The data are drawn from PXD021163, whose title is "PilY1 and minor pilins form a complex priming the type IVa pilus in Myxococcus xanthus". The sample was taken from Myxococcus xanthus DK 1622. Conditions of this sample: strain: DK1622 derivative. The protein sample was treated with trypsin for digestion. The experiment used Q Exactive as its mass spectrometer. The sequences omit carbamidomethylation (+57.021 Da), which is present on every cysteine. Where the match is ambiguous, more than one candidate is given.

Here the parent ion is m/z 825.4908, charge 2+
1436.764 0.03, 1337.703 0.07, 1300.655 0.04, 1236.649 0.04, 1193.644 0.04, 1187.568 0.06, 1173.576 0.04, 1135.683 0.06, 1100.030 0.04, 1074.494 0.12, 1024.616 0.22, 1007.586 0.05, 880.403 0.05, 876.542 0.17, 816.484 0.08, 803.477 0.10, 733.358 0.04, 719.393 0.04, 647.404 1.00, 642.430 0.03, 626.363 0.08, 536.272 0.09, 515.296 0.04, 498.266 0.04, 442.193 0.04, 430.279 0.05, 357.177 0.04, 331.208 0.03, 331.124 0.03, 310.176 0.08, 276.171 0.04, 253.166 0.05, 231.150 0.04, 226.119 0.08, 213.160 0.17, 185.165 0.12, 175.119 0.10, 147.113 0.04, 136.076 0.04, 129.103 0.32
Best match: GALDLRPVVLTPGVSR
Estimated confidence: 0.90
Close rivals: nothing close
Formula: C73H128N22O21; Theoretical neutral mass: 1648.9624 Da; Precursor mass error: +2.8 ppm; Matched intensity: 52%; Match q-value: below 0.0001; Protein match: Ribonuclease PH (rph, Q1DAT4); Protein positions: 7-22; Species: Myxococcus xanthus; Observed mass: 1648.967 Da; Order not shown by the fragments: G1-D4, L5-R6, P7-T11, P12-S15
Ions assigned: 175.119 -> y1; 515.296 -> y5; 1024.616 -> y10; 647.404 -> y12²⁺; 357.177 -> b4; 626.363 -> b6; 1135.683 -> b11; 498.266 -> y5-NH3; 1007.586 -> y10-NH3; 816.484 -> p-H2O²⁺; 185.165 -> internal VL-CO; 213.160 -> internal VL
Probable co-eluting peptide: KFPQTDIDEVILGHTNEPEYK (3+), giving 147.113 -> y1; 276.171 -> b2; 310.176 -> y2; 536.272 -> y4; 880.403 -> y7; 1173.576 -> b10; 1187.568 -> y10; 1300.655 -> y11